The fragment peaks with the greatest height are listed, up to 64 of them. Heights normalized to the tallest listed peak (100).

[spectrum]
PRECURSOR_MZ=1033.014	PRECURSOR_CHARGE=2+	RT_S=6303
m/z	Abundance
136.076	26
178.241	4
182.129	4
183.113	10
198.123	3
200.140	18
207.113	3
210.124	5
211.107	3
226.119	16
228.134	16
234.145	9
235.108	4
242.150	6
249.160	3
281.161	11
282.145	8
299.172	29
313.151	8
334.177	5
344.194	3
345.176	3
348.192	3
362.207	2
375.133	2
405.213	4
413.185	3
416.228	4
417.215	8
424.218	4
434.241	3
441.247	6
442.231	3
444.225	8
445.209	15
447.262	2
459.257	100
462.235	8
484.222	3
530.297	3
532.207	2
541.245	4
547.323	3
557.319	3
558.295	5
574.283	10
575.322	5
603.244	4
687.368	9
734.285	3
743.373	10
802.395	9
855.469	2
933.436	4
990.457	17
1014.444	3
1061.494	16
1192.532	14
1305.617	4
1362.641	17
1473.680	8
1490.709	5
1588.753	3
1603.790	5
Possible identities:
1) QVAYLQGLMAGMDLDPQSK [secure, 99%]
Calculated monoisotopic mass: 2064.0020 Da
Intensity explained: 88%
Peak identities:
m/z 234.15: y2 +SK
m/z 362.21: y3 +Q
m/z 459.26: y4 +P
m/z 574.28: y5 +D
m/z 687.37: y6 +L
m/z 802.40: y7 +D
m/z 933.44: y8 +M
m/z 990.46: y9 +G
m/z 1061.49: y10 +A
m/z 1192.53: y11 +M
m/z 1305.62: y12 +L
m/z 1362.64: y13 +G
m/z 1490.71: y14 +Q
m/z 1603.79: y15 +L
m/z 228.13: b2 +QV
m/z 299.17: b3 +A
m/z 462.24: b4 +Y
m/z 575.32: b5 +L
m/z 344.19: y3-H2O
m/z 345.18: y3-NH3
m/z 441.25: y4-H2O
m/z 442.23: y4-NH3
m/z 1473.68: y14-NH3
m/z 210.12: b2-H2O
m/z 211.11: b2-NH3
m/z 281.16: b3-H2O
m/z 282.15: b3-NH3
m/z 444.23: b4-H2O
m/z 445.21: b4-NH3
m/z 558.30: b5-NH3
m/z 743.37: b7-NH3
m/z 855.47: b8-H2O
m/z 1588.75: b15-H2O
m/z 200.14: a2
m/z 434.24: a4
m/z 547.32: a5
m/z 198.12: internal PQ-CO
m/z 207.11: internal AY-CO
m/z 226.12: internal PQ
m/z 235.11: internal AY
m/z 242.15: internal LQ
m/z 313.15: internal PQS
m/z 334.18: internal VAY
m/z 348.19: internal AYL
m/z 375.13: internal AGMD
m/z 405.21: internal YLQ
m/z 447.26: internal VAYL
m/z 136.08: imm(Y)

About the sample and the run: Taxon: Moorella thermoacetica ATCC 39073. Sample details: strain: ATCC 39073. For digestion, trypsin was used. Spectra were recorded on Orbitrap Fusion Lumos using HCD fragmentation.